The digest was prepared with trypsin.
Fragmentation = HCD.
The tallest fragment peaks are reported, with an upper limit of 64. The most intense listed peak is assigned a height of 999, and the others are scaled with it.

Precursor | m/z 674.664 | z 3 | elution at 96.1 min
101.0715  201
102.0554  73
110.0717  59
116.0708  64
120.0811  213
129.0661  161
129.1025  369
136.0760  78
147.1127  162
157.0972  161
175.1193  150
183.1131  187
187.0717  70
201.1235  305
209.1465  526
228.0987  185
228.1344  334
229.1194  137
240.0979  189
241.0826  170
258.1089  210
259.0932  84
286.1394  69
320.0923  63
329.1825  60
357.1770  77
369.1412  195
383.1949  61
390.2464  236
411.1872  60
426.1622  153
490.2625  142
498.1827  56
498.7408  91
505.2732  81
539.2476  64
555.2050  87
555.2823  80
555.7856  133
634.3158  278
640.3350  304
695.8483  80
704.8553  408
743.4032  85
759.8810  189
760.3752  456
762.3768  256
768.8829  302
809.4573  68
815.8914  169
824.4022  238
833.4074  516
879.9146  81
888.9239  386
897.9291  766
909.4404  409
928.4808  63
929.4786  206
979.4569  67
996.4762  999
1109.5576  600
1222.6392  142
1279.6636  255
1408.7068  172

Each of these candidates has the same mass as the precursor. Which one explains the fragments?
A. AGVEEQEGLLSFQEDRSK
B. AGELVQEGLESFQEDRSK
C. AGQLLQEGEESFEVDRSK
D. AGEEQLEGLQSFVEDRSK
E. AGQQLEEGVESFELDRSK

A = AGVEEQEGLLSFQEDRSK. How many b and y ions match? 21 for A, 10 for B, 4 for C, 6 for D and 5 for E.

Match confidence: very strong
Explained peaks: 101.0715 (a2+); 102.0554 (immonium E); 120.0811 (immonium F); 129.0661 (b2+); 129.1025 (y1-H2O+); 147.1127 (y1+); 157.0972 (GV internal); 183.1131 (LS-H2O internal); 187.0717 (EG internal); 201.1235 (LS internal); 228.1344 (b3+); 229.1194 (VE internal); 240.0979 (EQ-H2O internal); 241.0826 (EE-H2O internal); 258.1089 (EQ internal); 259.0932 (EE internal); 286.1394 (GVE internal); 329.1825 (a4+); 357.1770 (b4+); 390.2464 (y3+); 498.7408 (y8++); 505.2732 (y4+); 555.2823 (y9++); 634.3158 (y5+); 640.3350 (y11++); 695.8483 (y12-H2O++); 704.8553 (y12++); 759.8810 (y13-H2O++); 760.3752 (y13-NH3++); 762.3768 (y6+); 768.8829 (y13++); 824.4022 (y14-H2O++); 833.4074 (y14++); 888.9239 (y15-H2O++); 897.9291 (y15++); 909.4404 (y7+); 979.4569 (y8-NH3+); 996.4762 (y8+); 1109.5576 (y9+); 1222.6392 (y10+); 1279.6636 (y11+); 1408.7068 (y12+)